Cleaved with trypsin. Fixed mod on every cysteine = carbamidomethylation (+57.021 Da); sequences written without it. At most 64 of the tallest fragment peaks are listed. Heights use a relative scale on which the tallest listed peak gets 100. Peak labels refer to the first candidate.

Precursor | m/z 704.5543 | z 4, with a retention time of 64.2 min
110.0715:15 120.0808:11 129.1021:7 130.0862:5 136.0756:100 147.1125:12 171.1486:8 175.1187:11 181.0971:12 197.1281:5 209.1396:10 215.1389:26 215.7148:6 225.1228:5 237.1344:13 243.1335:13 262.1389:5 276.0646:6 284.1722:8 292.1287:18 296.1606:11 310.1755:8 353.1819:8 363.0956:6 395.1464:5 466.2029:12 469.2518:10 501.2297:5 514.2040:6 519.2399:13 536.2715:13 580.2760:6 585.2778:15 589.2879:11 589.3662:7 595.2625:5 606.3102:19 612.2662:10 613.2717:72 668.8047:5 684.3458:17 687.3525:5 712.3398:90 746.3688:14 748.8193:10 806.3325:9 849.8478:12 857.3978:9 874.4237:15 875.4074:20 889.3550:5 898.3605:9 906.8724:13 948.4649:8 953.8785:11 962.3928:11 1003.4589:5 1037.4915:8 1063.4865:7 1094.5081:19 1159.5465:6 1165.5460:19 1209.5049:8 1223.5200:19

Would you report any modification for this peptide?
No, none to report.

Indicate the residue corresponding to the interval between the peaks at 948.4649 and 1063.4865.
The spacing of 115.0216 matches aspartate (D), whose residue mass is 115.0269.

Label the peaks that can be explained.
136.0756 imm. Y | 712.3398 b7 | 613.2717 b6 | 875.4074 b8 | 1223.5200 y10 | 606.3102 y5 | 292.1287 int(YQ) | 684.3458 a7 | 110.0715 imm. H | 585.2778 a6 | 906.8724 y15(2+) | 237.1344 b2 | 849.8478 y14(2+) | 147.1125 y1 | 466.2029 b5 | 120.0808 imm. F | 589.2879 y5-NH3 | 962.3928 y16-NH3(2+) | 469.2518 y4 | 612.2662 y10(2+) | 209.1396 a2 | 748.8193 y12(2+) | 857.3978 b8-H2O | 898.3605 y15-NH3(2+) | 806.3325 y13(2+) | 284.1722 y2 | 948.4649 y8 | 129.1021 y1-H2O | 1063.4865 y9 | 276.0646 int(DC) | 363.0956 int(SDC) | 1003.4589 b9 | 130.0862 y1-NH3 | 668.8047 y11(2+) | 595.2625 b6-H2O

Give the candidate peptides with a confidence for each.
HVDGGFVYQNSDCICDNEVHNAHK
Estimated confidence: 0.99

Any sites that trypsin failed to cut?
Missed cleavages: none.

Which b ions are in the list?
b2, b5, b6, b7, b8 and b9.

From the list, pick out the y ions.
y1, y2, y4, y5, y8, y9, y10, y11, y12, y13, y14 and y15.